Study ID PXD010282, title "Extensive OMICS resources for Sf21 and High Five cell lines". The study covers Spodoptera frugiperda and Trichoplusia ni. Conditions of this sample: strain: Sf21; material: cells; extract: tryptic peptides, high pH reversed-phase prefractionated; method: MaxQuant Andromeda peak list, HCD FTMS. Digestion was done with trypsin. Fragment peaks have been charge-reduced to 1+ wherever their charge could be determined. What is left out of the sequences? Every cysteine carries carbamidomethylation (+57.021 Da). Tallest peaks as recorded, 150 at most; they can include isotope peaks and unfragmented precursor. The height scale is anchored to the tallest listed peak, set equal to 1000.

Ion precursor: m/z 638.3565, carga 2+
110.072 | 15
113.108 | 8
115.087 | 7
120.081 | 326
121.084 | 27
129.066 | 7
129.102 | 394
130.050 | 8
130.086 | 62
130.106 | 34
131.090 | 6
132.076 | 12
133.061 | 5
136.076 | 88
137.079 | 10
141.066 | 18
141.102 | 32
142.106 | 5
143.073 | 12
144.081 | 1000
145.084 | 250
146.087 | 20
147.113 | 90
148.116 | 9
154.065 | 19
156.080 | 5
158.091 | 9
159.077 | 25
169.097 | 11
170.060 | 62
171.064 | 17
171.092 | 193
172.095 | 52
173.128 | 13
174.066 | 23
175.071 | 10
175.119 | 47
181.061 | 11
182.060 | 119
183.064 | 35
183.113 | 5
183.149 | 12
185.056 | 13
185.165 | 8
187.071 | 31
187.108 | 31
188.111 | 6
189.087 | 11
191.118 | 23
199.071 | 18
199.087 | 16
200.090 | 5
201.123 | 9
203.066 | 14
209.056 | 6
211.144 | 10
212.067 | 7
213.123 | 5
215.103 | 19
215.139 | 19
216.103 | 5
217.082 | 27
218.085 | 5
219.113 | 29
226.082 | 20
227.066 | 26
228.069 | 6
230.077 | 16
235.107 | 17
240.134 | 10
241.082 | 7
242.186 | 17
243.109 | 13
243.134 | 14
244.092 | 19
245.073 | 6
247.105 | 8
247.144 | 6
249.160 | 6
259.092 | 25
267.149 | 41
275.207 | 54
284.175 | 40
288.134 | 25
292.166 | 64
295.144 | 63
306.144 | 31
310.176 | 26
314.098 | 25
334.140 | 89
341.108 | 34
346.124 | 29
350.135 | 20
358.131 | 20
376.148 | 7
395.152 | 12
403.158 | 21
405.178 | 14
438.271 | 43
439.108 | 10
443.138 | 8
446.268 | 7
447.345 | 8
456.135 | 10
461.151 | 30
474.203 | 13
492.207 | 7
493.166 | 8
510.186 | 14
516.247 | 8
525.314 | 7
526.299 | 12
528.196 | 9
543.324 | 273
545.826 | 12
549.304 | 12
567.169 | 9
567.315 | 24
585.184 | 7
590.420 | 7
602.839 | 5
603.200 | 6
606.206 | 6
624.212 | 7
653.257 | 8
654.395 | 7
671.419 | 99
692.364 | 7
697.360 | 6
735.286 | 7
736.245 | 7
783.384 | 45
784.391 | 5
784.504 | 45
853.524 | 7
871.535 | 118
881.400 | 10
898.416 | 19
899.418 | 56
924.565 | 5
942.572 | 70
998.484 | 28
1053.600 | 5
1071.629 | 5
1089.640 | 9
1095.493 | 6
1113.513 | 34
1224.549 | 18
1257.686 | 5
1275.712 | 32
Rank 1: ADFASLKPIASR
Conf.: 0.99
Modified residues: none
Theoretical neutral mass: 1274.6983 Da
Precursor error: +0.1 ppm
Share of listed intensity explained: 24%
Bonds covered: 9 of 11
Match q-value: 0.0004
Neutral mass: 1274.698 Da
Annotation: 120.08 -> F immonium, 121.08 -> F immonium iso1, 158.09 -> y1-NH3, 159.08 -> a2, 175.12 -> y1, 187.07 -> b2, 306.14 -> a3, 334.14 -> b3, 405.18 -> b4, 446.27 -> y4, 474.20 -> b5-H2O, 492.21 -> b5, 525.31 -> y5-H2O, 526.30 -> y5-NH3, 543.32 -> y5, 602.84 -> y11^2, 654.40 -> y6-NH3, 671.42 -> y6, 784.50 -> y7, 853.52 -> y8-H2O, 871.54 -> y8, 924.57 -> y9-H2O, 942.57 -> y9, 1071.63 -> y10-H2O, 1089.64 -> y10, 1275.71 -> prec